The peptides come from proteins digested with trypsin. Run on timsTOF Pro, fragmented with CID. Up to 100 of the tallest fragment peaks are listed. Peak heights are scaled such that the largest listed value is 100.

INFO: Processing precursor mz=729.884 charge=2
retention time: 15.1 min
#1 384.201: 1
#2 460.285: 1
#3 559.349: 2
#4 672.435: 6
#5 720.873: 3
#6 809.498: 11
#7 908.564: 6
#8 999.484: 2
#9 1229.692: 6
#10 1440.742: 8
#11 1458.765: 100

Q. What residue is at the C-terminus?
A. Arginine (R).

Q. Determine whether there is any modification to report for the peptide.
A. No.

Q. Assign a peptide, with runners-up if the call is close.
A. NDSSFVHLVTALR
Certainty: 0.99

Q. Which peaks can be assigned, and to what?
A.
- 384.201: internal-FVH
- 460.285: y4
- 559.349: y5
- 672.435: y6
- 720.873: precursor-H2O 2+
- 809.498: y7
- 908.564: y8
- 999.484: b9
- 1229.692: y11
- 1458.765: precursor

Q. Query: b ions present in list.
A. b9.

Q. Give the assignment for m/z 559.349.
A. m/z 559.349, ion y5, the last 5 residues (VTALR), charge 1+.

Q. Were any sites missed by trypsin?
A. No, none.